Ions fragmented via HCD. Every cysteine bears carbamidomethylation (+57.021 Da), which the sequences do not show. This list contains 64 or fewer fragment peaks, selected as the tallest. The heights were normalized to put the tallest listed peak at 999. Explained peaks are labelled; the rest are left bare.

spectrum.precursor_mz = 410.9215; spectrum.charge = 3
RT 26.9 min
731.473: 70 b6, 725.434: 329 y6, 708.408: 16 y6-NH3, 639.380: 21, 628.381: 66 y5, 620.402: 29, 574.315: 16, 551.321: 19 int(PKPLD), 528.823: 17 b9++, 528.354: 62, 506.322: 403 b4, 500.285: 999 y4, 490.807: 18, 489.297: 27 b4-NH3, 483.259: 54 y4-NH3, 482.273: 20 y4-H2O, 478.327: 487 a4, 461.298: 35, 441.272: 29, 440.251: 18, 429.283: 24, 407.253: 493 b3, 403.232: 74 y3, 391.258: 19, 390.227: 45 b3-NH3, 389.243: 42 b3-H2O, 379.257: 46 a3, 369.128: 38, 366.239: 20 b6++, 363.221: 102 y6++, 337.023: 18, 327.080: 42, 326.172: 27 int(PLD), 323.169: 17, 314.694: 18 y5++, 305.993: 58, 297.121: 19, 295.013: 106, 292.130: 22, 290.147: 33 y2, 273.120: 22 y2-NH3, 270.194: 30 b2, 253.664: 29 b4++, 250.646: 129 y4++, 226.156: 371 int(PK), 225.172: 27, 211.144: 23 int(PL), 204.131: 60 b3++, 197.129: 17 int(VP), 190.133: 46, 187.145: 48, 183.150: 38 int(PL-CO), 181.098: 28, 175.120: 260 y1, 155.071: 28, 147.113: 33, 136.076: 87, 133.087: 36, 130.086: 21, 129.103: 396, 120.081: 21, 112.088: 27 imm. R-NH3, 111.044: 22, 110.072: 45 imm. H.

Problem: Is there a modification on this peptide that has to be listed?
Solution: No.

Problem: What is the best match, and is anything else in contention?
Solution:
- RIHVPKPLDR 99%

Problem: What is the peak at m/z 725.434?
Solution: The annotation at m/z 725.434 is y6, which stands for the last 6 residues (PKPLDR), charge 1+.

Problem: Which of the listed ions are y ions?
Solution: y1, y2, y3, y4, y5 and y6.